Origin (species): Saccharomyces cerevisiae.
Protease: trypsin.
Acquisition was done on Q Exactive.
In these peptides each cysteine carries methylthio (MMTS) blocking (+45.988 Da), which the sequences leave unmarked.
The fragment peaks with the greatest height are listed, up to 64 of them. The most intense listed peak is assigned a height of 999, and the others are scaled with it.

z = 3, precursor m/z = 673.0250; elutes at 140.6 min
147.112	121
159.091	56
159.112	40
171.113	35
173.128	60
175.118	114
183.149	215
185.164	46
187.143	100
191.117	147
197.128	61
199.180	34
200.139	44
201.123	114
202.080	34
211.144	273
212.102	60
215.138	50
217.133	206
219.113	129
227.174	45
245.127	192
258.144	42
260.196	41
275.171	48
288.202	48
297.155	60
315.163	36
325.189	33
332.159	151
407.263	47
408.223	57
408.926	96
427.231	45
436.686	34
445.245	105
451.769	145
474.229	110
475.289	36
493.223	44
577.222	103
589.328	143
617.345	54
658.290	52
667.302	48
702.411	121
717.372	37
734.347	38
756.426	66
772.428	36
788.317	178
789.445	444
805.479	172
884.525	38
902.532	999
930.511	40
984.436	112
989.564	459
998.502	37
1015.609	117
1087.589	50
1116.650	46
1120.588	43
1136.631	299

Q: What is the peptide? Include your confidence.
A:
* FAENDPNLTLLSINSLQK (99%)

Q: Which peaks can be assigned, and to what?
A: 147.11 y1, 275.17 y2, 475.29 y4, 589.33 y5, 702.41 y6, 789.45 y7, 902.53 y8, 451.77 y8++, 1015.61 y9, 1116.65 y10, 219.11 b2, 577.22 b5, 788.32 b7, 258.14 y2-NH3, 884.53 y8-H2O, 984.44 b9-H2O, 191.12 a2, 173.13 int(LS-CO), 187.14 int(LT-CO), 197.13 int(LT-H2O), 199.18 int(LL-CO), 201.12 int(LS), 202.08 int(NS), 212.10 int(PN), 215.14 int(LT), 227.17 int(LL), 297.16 int(SIN-H2O), 315.16 int(SIN)

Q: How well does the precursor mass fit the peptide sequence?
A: The deviation from the calculated m/z of 673.0249 is +0.2 ppm.

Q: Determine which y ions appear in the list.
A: y1, y2, y4, y5, y6, y7, y8, y9 and y10.

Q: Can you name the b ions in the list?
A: b2, b5 and b7.

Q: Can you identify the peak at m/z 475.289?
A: The signal at m/z 475.289 is annotated y4: the last 4 residues (SLQK), charge 1+.